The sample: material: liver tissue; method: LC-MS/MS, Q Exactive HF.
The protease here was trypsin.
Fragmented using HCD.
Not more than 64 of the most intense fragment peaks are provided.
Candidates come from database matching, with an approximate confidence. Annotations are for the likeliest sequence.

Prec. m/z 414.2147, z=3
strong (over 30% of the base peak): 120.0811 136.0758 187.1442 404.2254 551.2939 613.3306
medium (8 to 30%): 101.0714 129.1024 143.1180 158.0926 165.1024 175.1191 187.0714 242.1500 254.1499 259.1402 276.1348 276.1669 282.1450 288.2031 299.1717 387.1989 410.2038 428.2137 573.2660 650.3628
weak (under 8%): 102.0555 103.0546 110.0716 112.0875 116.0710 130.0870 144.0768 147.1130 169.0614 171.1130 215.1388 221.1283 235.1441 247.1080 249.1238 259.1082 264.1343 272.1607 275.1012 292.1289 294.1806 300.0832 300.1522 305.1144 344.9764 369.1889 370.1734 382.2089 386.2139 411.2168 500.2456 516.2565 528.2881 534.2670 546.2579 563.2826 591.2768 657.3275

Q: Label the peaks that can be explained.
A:
175.12	y1
276.17	y2
404.23	y3
551.29	y4
650.36	y5
187.07	b2
300.15	b3
428.21	b4
591.28	b5
158.09	y1-NH3
259.14	y2-NH3
386.21	y3-H2O
387.20	y3-NH3
534.27	y4-NH3
169.06	b2-H2O
282.15	b3-H2O
410.20	b4-H2O
573.27	b5-H2O
102.06	a1
272.16	a3
563.28	a5
143.12	internal GI-CO
171.11	internal GI
242.15	internal IQ
264.13	internal QY-CO
276.13	internal FQ
292.13	internal QY
299.17	internal GIQ
101.07	imm. Q
112.09	imm. R-NH3
120.08	imm. F
136.08	imm. Y

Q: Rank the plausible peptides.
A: EGIQYVFQTR (prob. 99%)

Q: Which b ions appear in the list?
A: b2, b3, b4 and b5.

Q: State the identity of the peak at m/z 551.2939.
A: That's y4 at m/z 551.2939, in other words the last 4 residues (FQTR), charge 1+.

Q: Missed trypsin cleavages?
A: None present.